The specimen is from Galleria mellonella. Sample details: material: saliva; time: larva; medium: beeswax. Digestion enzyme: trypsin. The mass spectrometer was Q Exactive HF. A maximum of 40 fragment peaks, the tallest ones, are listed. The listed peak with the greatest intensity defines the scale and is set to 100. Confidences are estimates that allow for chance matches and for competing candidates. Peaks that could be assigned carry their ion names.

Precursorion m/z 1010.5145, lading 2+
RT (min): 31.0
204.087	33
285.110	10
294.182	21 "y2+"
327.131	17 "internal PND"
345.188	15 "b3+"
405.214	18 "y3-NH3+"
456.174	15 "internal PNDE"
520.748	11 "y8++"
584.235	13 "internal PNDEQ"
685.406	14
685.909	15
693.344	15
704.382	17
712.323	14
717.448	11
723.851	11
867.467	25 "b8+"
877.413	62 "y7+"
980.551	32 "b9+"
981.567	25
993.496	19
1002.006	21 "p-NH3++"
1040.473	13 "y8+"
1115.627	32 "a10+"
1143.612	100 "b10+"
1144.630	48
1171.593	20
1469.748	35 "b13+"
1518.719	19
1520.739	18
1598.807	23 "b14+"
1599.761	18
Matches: {"TSRPNTPILYPNDEQFK": "highly likely, 90%"}
Formula: C90H138N24O29
Monoisotopic mass: 2019.0062 Da
Matched intensity: 60%
Cleavages seen: 7 of 16
Taxon: Galleria mellonella
Measured neutral mass: 2019.014 Da
Order not shown by the fragments: T1-R3, P4-I8, P11-D13, F16-K17